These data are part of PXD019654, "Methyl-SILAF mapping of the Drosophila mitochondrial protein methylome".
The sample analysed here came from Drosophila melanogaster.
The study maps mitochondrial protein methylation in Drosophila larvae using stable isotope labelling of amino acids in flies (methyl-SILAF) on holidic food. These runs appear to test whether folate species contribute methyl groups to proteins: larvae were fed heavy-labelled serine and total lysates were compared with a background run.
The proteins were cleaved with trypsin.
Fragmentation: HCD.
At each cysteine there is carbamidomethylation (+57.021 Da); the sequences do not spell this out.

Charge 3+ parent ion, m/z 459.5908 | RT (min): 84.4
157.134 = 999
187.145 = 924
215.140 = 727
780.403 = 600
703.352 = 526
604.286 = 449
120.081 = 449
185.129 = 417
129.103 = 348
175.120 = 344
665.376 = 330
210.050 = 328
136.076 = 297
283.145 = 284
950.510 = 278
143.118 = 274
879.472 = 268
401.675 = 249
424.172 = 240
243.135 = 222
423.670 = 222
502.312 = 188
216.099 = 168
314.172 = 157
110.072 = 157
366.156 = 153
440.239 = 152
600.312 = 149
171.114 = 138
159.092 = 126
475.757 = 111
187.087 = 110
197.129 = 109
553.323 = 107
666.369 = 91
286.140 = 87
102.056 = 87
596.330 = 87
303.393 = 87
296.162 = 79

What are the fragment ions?
175.120 -> y1, 502.312 -> y4, 665.376 -> y5, 780.403 -> y6, 879.472 -> y7, 440.239 -> y7^2, 950.510 -> y8, 475.757 -> y8^2, 185.129 -> b2, 314.172 -> b3, 296.162 -> b3-H2O, 157.134 -> a2, 286.140 -> internal AVD, 102.056 -> E immonium, 136.076 -> Y immonium

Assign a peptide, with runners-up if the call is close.
ALELAVDYAQKR
Confidence: 0.99

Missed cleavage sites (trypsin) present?
Total missed: 1 (after K11).

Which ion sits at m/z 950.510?
The ion at m/z 950.510 is y8, corresponding to the last 8 residues (AVDYAQKR), charge 1+.

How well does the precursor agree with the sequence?
Expected m/z 459.5893; deviation +3.3 ppm.

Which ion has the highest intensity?
The peak at m/z 157.134 is the ion a2, which here means the first 2 residues (AL), charge 1+, minus CO.